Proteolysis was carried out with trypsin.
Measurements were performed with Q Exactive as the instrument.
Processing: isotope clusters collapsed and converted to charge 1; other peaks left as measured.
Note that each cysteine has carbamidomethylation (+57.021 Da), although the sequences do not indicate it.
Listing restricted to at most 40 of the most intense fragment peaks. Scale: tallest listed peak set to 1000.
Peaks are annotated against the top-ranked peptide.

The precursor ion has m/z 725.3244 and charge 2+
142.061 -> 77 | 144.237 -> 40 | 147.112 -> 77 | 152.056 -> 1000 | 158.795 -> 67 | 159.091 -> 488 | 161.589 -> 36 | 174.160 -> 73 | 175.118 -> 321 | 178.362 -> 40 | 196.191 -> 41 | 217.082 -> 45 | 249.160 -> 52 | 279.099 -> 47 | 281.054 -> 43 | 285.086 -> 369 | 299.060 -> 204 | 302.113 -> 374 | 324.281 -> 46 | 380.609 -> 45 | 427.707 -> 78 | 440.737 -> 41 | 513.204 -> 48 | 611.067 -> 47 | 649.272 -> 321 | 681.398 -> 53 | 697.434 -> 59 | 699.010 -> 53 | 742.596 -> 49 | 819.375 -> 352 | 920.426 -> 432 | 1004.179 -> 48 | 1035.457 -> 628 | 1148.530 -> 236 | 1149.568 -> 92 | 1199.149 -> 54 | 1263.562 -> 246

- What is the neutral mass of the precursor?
  Take the m/z, subtract 1.00728, multiply what remains by 2, and you get 1448.634 Da.

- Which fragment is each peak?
  y1 = 175.12; y5 = 649.27; y7 = 819.38; y8 = 920.43; y9 = 1035.46; y10 = 1148.53; y11 = 1263.56; b2 = 302.11; int(DT) = 217.08; immonium W = 159.09

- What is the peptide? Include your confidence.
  {"WDIDTGLAQCDR": "99%"}

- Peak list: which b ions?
  b2.

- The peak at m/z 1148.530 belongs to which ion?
  At m/z 1148.530 the ion is y10, which denotes the last 10 residues (IDTGLAQCDR), charge 1+.

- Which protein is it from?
  26S proteasome non-ATPase regulatory subunit 2 (rpn-1, Q9GZH5), residues 408 to 419.